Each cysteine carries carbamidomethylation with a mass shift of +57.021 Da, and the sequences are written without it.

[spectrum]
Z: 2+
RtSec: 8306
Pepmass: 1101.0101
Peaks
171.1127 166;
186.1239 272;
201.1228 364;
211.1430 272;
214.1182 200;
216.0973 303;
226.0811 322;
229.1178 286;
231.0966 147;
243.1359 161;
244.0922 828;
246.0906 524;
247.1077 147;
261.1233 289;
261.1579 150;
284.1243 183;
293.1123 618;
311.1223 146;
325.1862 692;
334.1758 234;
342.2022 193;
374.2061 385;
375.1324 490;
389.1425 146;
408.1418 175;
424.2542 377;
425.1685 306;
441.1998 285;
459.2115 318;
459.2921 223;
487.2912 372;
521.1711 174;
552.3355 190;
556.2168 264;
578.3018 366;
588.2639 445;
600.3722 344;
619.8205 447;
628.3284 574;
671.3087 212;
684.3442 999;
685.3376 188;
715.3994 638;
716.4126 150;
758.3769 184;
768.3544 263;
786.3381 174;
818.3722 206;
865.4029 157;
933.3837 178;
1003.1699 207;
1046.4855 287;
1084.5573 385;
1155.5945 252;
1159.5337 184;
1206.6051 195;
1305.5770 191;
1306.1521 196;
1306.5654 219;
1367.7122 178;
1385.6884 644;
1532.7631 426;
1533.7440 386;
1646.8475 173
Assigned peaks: [(261.1233, "b2"), (293.1123, "y2-H2O"), (311.1223, "y2"), (342.2022, "IID internal"), (374.2061, "b3"), (375.1324, "MNE internal"), (408.1418, "y3-NH3"), (425.1685, "y3"), (459.2921, "a4"), (487.2912, "b4"), (552.3355, "PLIID internal"), (556.2168, "y4"), (600.3722, "b5"), (715.3994, "b6"), (1084.5573, "b10"), (1155.5945, "b11"), (1385.6884, "b13"), (1532.7631, "b14")]
Rank 1: YPLIIDPSGQATEFIMNEY
How sure: fairly high
Next best: none close
Modifications: none | Chemical formula: C101H149N21O32S | Calculated monoisotopic mass: 2200.0398 Da | Share of listed intensity explained: 32% | Bond coverage: 12 of 18 | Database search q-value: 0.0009 | Cleavage: one end was not made by the enzyme | Stretches of unproven order: Y1-P2, P7-Q10, T12-E13, E18-Y19

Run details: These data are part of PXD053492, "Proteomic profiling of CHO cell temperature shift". The biological material was derived from Cricetulus griseus. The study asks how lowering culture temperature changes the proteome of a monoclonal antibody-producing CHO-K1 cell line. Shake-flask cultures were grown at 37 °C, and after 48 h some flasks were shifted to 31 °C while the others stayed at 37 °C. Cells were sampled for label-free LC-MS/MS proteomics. Cleaved with trypsin. Spectra were acquired by HCD fragmentation; the instrument was Orbitrap Eclipse.